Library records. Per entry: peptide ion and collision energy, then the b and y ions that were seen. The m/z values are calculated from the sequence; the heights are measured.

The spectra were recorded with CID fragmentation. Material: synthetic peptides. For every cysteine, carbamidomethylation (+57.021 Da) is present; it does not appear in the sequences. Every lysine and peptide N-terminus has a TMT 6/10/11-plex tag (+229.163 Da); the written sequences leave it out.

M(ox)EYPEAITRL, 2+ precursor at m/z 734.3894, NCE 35
573.372, 0.02 (y5)
668.842, 0.02 (b9²⁺)
669.312, 0.01 (b3)
702.414, 1.00 (y6)
895.407, 0.01 (b5)
962.531, 0.02 (y8)

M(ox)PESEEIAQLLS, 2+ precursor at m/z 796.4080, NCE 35
531.314, 1.00 (y5)
773.440, 0.12 (y7)
948.418, 0.25 (b6)
1061.502, 0.50 (b7)
1132.539, 0.25 (b8)
1260.598, 0.37 (b9)

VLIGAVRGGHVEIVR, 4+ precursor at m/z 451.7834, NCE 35
175.119, 0.02 (y1)
274.187, 0.02 (y2)
308.195, 0.05 (y5²⁺)
329.239, 0.02 (b1)
387.271, 0.29 (y3)
397.250, 0.15 (b10³⁺)
398.235, 0.01 (y11³⁺)
417.242, 0.04 (y12³⁺)
430.273, 0.04 (b11³⁺)
442.323, 0.10 (b2)
469.821, 0.01 (b7²⁺)
473.287, 0.14 (b12³⁺)
498.332, 0.03 (b8²⁺)
510.982, 0.03 (b13³⁺)
516.314, 0.28 (y4)
526.843, 0.14 (b9²⁺)
544.005, 0.01 (b14³⁺)
555.407, 0.02 (b3)
561.331, 0.02 (y10²⁺)
595.372, 1.00 (b10²⁺)
596.849, 0.13 (y11²⁺)
612.428, 0.02 (b4)
615.382, 0.06 (y5)
625.360, 0.18 (y12²⁺)
644.906, 0.02 (b11²⁺)
681.902, 0.02 (y13²⁺)
683.465, 0.01 (b5)
709.427, 0.02 (b12²⁺)
738.444, 0.02 (y14²⁺)

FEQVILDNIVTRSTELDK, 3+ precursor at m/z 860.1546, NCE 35
376.276, 0.36 (y1)
377.239, 0.08 (b1)
491.303, 0.05 (y2)
506.281, 0.10 (b2)
539.309, 0.01 (y7²⁺)
589.833, 0.01 (y8²⁺)
604.387, 0.13 (y3)
634.340, 0.12 (b3)
639.367, 0.02 (y9²⁺)
695.909, 0.02 (y10²⁺)
733.429, 0.21 (y4)
752.930, 1.00 (y11²⁺)
810.444, 0.05 (y12²⁺)
829.477, 0.08 (b12²⁺)
834.477, 0.04 (y5)
846.492, 0.13 (b5)
866.986, 0.02 (y13²⁺)
872.993, 0.02 (b13²⁺)
921.509, 0.09 (y6)
923.517, 0.15 (b14²⁺)
959.576, 0.08 (b6)
973.062, 0.09 (y15²⁺)
988.039, 0.19 (b15²⁺)
1037.091, 0.15 (y16²⁺)
1044.581, 0.08 (b16²⁺)
1074.603, 0.47 (b7)
1101.613, 0.88 (y17²⁺)
1188.646, 0.05 (b8)
1277.726, 0.01 (y9)
1301.730, 0.03 (b9)
1400.799, 0.03 (b10)
1504.853, 0.03 (y11)

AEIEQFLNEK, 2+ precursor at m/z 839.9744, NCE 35
301.207, 0.29 (b1)
376.276, 0.65 (y1)
430.250, 0.96 (b2)
504.290, 0.03 (y6²⁺)
505.318, 0.32 (y2)
543.334, 0.48 (b3)
619.361, 0.69 (y3)
672.377, 1.00 (b4)
689.874, 0.02 (y9²⁺)
732.445, 0.68 (y4)
800.435, 0.80 (b5)
879.514, 0.61 (y5)
947.504, 0.69 (b6)
1007.572, 0.53 (y6)
1060.588, 0.52 (b7)
1136.615, 0.77 (y7)
1174.631, 0.35 (b8)
1249.699, 0.59 (y8)
1303.673, 0.59 (b9)
1378.742, 0.33 (y9)

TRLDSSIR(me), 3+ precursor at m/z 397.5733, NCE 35
189.135, 0.10 (y1)
244.163, 0.08 (b2²⁺)
300.705, 0.02 (b3²⁺)
302.219, 0.05 (y2)
331.218, 0.02 (b1)
352.701, 0.01 (y6²⁺)
358.219, 1.00 (b4²⁺)
389.251, 0.08 (y3)
430.751, 0.04 (y7²⁺)
445.251, 0.12 (b6²⁺)
476.283, 0.45 (y4)
487.319, 0.13 (b2)
501.793, 0.10 (b7²⁺)
591.310, 0.06 (y5)
704.394, 0.02 (y6)
889.494, 0.01 (b6)

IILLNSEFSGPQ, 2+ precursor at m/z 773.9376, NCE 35
244.129, 0.24 (y2)
301.151, 0.20 (y3)
343.254, 0.08 (b1)
388.183, 0.28 (y4)
456.338, 0.17 (b2)
535.251, 0.31 (y5)
569.422, 0.20 (b3)
664.294, 0.05 (y6)
682.506, 0.37 (b4)
751.326, 0.18 (y7)
796.549, 0.26 (b5)
865.369, 0.13 (y8)
883.581, 0.15 (b6)
978.453, 0.10 (y9)
1012.624, 0.72 (b7)
1091.537, 0.07 (y10)
1159.692, 1.00 (b8)
1204.621, 0.04 (y11)
1246.724, 0.77 (b9)
1303.746, 0.97 (b10)